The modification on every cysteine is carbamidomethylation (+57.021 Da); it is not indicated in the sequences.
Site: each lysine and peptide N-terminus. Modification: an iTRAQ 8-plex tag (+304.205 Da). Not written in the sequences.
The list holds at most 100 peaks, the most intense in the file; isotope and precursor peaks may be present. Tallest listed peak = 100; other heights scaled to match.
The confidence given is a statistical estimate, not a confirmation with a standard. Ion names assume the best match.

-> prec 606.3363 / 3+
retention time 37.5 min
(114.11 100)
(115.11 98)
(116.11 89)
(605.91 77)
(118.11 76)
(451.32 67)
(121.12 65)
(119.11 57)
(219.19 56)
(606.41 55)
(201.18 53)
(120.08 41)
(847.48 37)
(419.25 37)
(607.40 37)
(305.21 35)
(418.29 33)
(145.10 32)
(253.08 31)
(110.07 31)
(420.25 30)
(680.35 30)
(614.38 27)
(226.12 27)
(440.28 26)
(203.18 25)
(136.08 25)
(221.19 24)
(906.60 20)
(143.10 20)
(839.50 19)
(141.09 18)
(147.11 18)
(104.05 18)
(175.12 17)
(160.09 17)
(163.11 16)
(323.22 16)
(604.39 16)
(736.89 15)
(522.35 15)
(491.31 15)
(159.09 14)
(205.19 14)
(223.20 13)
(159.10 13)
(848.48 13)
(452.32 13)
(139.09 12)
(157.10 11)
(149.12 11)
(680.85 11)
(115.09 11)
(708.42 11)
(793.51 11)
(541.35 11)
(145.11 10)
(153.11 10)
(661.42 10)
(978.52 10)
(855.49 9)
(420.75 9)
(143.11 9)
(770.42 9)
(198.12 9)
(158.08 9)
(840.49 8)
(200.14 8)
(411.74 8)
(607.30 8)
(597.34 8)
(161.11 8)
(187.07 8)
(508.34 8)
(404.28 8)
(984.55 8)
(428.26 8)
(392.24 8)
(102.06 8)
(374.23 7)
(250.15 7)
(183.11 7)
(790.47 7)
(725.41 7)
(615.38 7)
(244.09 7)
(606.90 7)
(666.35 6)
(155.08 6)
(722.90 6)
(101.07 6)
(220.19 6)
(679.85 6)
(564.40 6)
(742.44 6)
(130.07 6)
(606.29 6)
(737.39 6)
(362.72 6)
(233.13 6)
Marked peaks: y1 +K 451.32, y2 +Y 614.38, y3 +Q 742.44, y4 +P 839.50, b1 +S 392.24, b2 +V 491.31, b3 +L 604.39, b4 +G 661.42, b5 +E 790.47, b6 +G 847.48, b7 +M 978.52, y2-NH3 597.34, y3-NH3 725.41, y4-NH3 2+ 411.74, int GEG 244.09, Q immonium 101.07, E immonium 102.06, M immonium 104.05, Y immonium 136.08, reporter 114.11, reporter 115.11, reporter 116.11, reporter 118.11, reporter 119.11, reporter 121.12, y1 iso1 452.32, y2 iso1 615.38, b6 iso1 848.48
Peptide call: SVLGEGMPQYK 0.99
Theoretical neutral mass: 1816.0014 Da; Matched intensity: 40%; Bond coverage: 10 of 10; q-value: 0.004; From protein: Heat shock protein 40 (C7M84_005222, A0A3G2YPU5); Position in protein: 302-312; Observed mass: 1815.987 Da; Residues the ladder does not order: none

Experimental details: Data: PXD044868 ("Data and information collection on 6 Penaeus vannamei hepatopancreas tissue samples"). Source organism: Penaeus vannamei. Experimental condition: material: hepatopancreas; treatment: white spot syndrome virus infection; time: 12 h post infection. Protein cleavage by trypsin. For these measurements the instrument was Q Exactive HF.